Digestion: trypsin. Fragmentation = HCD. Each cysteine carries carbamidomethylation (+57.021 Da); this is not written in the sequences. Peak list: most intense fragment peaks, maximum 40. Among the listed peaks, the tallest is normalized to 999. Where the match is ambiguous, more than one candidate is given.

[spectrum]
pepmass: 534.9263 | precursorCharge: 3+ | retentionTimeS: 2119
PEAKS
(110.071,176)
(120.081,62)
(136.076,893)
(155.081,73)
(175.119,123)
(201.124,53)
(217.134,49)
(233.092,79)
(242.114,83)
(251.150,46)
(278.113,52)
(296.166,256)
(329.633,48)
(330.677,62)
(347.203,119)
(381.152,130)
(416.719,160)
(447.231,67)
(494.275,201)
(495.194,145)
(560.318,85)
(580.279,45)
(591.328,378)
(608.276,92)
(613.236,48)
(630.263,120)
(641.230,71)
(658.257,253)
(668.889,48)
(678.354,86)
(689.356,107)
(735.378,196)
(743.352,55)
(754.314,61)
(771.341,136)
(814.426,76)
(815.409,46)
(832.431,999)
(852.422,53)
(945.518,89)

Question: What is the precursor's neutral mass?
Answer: 1601.757 Da, obtained as 3 × (m/z − 1.00728).

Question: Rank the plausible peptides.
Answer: YNDQHIPGSPFTAR
How sure: 99%

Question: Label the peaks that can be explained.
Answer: 175.119: y1, 347.203: y3, 494.275: y4, 591.328: y5, 296.166: y5^2+, 678.354: y6, 735.378: y7, 832.431: y8, 416.719: y8^2+, 945.518: y9, 278.113: b2, 658.257: b5, 329.633: b5^2+, 771.341: b6, 330.677: y6-H2O^2+, 814.426: y8-H2O, 815.409: y8-NH3, 641.230: b5-NH3, 754.314: b6-NH3, 630.263: a5, 743.352: a6, 155.081: int PG, 242.114: int PGS, 251.150: int HI, 381.152: int DQH, 495.194: int NDQH, 110.071: Imm-H, 120.081: Imm-F, 136.076: Imm-Y

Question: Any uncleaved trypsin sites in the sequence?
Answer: Missed sites: 0.

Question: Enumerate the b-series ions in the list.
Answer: b2, b5 and b6.

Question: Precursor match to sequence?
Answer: Theoretical m/z 534.9268; mass error -1.0 ppm.

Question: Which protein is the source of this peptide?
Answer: Filamin-A (Flna, Q8BTM8, Mus musculus), residues 1938 to 1951.